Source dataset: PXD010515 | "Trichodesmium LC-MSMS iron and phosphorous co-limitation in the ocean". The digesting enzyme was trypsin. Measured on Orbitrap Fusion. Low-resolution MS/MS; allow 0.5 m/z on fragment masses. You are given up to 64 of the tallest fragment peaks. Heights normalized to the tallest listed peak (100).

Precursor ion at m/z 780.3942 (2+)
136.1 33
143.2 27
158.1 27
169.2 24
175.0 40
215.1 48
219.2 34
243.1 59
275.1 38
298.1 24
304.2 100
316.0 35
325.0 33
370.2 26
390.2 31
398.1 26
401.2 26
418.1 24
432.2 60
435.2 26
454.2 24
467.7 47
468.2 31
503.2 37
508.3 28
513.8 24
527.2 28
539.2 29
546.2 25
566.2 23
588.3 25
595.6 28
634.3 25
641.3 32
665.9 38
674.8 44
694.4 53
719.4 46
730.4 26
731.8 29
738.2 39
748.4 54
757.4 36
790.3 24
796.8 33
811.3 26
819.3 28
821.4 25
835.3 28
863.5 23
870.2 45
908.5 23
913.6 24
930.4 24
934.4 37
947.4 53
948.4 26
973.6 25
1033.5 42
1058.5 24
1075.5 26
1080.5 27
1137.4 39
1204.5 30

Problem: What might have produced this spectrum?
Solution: {"ELIEQIDETVDAGK": 0.99}

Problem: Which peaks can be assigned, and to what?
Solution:
a2 215.1
b2 243.1
y3 275.1
y4 390.2
y7 719.4
y9-NH3 930.4
y9 947.4
y9 13C 948.4
y10-NH3 1058.5
y10 1075.5
y11 1204.5

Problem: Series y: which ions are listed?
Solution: y3, y4, y7, y9, y10 and y11.

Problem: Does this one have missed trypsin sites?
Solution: Zero.